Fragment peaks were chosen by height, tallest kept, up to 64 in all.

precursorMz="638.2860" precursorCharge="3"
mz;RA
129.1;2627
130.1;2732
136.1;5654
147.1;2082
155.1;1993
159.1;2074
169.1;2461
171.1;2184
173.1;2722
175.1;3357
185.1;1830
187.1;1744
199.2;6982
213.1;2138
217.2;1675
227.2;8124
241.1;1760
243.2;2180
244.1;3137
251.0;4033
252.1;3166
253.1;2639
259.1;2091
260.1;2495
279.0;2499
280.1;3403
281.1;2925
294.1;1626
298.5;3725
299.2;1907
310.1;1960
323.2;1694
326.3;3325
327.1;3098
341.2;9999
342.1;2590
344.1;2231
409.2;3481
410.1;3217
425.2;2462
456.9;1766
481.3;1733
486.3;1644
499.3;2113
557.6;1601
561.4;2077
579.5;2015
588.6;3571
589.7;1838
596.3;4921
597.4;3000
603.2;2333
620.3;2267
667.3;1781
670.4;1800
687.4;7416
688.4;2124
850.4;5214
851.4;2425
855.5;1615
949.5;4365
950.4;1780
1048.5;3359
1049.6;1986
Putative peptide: S[+79.9663]QEYLLDEGMAPGTPPK
Est. probability: 0.98
Close rivals: none in contention
Elemental formula: C80H126N19O31PS
Monoisotopic mass: 1911.8325 Da
Error: +1.9 ppm
Matched intensity: 30%
Backbone bonds with an ion: 7 of 16
From protein: Caskin-1 (Caskin1, Q6P9K8)
Protein positions: 728-744
Protein's organism: Mus musculus
Observed mass: 1911.836 Da
Annotated peaks: {"129.1": "y1-H2O", "130.1": "y1-NH3", "136.1": "Imm-Y", "147.1": "y1", "171.1": "y3++", "244.1": "y2", "279.0": "b2-NH3", "323.2": "y3-H2O", "341.2": "y3", "425.2": "b3 or y4-NH3", "499.3": "y5", "596.3": "y6", "603.2": "b5-H3PO4", "667.3": "y7", "687.4": "b13-H3PO4++", "855.5": "y9"}

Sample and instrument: Source organism: Mus musculus. The peptides were measured on Orbitrap Fusion Lumos. Expect fragment mass errors of up to 0.5 m/z.